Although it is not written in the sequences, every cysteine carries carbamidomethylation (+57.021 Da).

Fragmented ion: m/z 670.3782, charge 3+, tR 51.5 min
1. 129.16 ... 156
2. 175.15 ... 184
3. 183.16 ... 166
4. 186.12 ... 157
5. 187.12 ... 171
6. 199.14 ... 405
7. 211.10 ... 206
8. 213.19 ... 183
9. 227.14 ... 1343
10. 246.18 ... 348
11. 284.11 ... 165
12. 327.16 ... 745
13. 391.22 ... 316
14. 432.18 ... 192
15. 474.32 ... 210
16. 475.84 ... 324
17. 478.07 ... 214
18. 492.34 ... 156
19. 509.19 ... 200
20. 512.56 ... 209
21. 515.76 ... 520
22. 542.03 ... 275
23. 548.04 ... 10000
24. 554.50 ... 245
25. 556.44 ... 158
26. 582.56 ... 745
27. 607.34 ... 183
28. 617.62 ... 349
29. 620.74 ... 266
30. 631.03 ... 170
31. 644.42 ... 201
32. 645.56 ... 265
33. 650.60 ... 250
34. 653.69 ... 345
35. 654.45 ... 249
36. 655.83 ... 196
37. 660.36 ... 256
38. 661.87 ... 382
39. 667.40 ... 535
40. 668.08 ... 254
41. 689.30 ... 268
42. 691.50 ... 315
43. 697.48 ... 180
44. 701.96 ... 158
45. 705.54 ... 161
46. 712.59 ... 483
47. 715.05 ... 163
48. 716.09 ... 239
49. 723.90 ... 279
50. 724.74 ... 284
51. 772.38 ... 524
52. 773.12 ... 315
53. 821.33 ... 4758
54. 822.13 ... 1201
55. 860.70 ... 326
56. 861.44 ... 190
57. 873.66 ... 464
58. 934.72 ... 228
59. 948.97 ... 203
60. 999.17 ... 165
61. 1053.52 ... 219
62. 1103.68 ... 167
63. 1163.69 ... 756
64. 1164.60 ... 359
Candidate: AAPEPPLVAPGLDKHVIER
How sure: 99%
Modifications: none | Monoisotopic mass: 2008.1106 Da | Bonds covered: 7 of 18 | Protein: UPF0104 family protein (BK022_07340, A0A1S1P6C8) | Residues: 325-343 | Precursor neutral mass: 2008.113 Da | Order not shown by the fragments: A1-E4, V8-A9, P10-D13, H15-R19
Annotation: y5 2+ (327.16), y6 2+ (391.22), y15 3+ (548.04), y10 2+ (582.56), y12 2+ (667.40), y13 2+ (723.90), y14 2+ (772.38), y15 2+ (821.33), y10 (1163.69), y10 13C (1164.60)

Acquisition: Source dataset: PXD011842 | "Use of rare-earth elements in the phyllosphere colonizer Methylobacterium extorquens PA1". The sample material stems from Methylorubrum extorquens PA1. Sample details: strain: PA1; material: bacterial cells. Cleaved with trypsin. Data were collected with HCD fragmentation on Orbitrap Fusion. Fragment m/z values are accurate only to about 0.5.